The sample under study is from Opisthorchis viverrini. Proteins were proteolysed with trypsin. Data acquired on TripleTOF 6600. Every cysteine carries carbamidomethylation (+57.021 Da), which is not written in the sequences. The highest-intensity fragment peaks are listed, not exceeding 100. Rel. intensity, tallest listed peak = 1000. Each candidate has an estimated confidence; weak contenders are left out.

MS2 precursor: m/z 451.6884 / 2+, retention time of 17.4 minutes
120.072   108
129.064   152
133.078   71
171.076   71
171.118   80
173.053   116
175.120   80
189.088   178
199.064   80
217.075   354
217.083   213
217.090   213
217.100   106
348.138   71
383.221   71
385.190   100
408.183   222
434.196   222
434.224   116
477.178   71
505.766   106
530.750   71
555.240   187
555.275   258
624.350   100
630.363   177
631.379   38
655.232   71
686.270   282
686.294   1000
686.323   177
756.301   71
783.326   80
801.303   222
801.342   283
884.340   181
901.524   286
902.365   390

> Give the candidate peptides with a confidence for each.
TDMFCTK
Confidence: very strong

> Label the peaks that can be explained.
189.088 (a2); 199.064 (b2-H2O); 217.083 (b2); 348.138 (b3); 408.183 (y3); 477.178 (b4-H2O); 555.275 (y4); 655.232 (b5); 686.294 (y5); 756.301 (b6); 783.326 (y6-H2O); 801.342 (y6)